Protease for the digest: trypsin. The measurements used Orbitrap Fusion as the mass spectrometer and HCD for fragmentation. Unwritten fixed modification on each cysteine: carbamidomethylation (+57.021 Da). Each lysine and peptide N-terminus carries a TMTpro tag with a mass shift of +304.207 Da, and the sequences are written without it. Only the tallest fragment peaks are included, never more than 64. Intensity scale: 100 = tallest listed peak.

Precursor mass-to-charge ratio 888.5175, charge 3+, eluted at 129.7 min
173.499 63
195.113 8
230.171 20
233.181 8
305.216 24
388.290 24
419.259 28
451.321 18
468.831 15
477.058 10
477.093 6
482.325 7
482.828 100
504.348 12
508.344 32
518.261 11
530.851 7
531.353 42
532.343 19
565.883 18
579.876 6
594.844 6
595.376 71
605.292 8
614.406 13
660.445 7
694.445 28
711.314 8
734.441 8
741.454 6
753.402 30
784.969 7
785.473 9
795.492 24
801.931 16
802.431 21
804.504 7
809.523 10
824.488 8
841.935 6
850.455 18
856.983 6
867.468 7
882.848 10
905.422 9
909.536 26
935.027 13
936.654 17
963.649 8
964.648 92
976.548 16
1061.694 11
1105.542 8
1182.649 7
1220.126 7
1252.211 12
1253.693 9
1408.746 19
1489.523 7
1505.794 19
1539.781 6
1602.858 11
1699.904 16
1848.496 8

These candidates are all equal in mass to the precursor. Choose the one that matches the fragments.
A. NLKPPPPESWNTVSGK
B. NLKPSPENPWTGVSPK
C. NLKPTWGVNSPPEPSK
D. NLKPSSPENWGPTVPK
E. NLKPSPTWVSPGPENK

NLKPPPPESWNTVSGK, candidate A.

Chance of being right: 99%
What each peak is:
| m/z | ion |
|---|---|
| 482.828 | b3^2 |
| 964.648 | b3 |
| 595.376 | y3 |
| 531.353 | b4^2 |
| 508.344 | y2 |
| 753.402 | y11^2 |
| 694.445 | y4 |
| 419.259 | b1 |
| 909.536 | y6 |
| 795.492 | y5 |
| 305.216 | cleaved tag |
| 802.431 | y12^2 isotope |
| 1408.746 | y10 |
| 532.343 | b2 |
| 1505.794 | y11 |
| 451.321 | y1 |
| 850.455 | y13^2 |
| 936.654 | a3 |
| 1699.904 | y13 |
| 801.931 | y12^2 |
| 976.548 | b12-H2O^2 |
| 935.027 | b11^2 |
| 504.348 | a2 |
| 1061.694 | b4 |
| 518.261 | internal PPPPE |
| 1602.858 | y12 |
| 882.848 | p-NH3^3 |
| 785.473 | b9^2 isotope |
| 711.314 | internal PPESWN |
| 195.113 | internal PP |
| 605.292 | internal PPPPES |
| 784.969 | b9^2 |
| 1182.649 | y8 |
| 841.935 | y13-NH3^2 |
| 741.454 | b8^2 |
| 579.876 | b5^2 |